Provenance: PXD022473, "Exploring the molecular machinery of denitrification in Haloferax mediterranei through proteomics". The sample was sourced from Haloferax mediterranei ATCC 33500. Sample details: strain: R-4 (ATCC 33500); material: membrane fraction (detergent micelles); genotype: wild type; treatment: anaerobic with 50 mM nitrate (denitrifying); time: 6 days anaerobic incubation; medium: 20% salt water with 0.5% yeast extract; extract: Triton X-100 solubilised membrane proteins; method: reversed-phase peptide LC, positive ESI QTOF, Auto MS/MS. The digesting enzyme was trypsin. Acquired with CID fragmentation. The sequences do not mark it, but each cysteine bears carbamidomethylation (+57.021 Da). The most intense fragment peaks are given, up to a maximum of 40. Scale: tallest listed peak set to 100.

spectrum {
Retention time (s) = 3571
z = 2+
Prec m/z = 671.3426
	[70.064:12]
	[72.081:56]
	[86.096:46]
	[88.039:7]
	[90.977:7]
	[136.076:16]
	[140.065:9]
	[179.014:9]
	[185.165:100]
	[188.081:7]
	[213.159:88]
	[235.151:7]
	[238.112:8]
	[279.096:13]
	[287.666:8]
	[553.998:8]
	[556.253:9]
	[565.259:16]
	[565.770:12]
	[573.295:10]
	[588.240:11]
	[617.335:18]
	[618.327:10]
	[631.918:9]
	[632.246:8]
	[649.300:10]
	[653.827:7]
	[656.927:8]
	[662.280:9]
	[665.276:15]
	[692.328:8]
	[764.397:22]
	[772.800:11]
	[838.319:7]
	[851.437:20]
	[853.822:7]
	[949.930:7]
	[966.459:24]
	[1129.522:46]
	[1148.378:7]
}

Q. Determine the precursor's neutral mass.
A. Neutral mass: 1340.671 Da; formula: (m/z − 1.00728) × 2.

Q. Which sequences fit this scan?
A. LVYDSFSNQLR
Match probability: 0.99
Other possibilities: none close

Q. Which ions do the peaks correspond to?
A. imm. V at 72.081; imm. L/I at 86.096; imm. D at 88.039; imm. Y at 136.076; a2 at 185.165; b2 at 213.159; int. YD at 279.096; y9-H2O++ at 556.253; y9++ at 565.259; y5 at 617.335; y6 at 764.397; y7 at 851.437; y8 at 966.459; y9 at 1129.522

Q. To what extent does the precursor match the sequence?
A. By calculation the m/z is 671.3435, which means an error of -1.4 ppm.

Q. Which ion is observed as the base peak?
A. m/z 185.165: a2, the first 2 residues (LV), charge 1+, minus CO.

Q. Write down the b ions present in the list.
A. b2.

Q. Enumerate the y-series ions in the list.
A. y5, y6, y7, y8 and y9.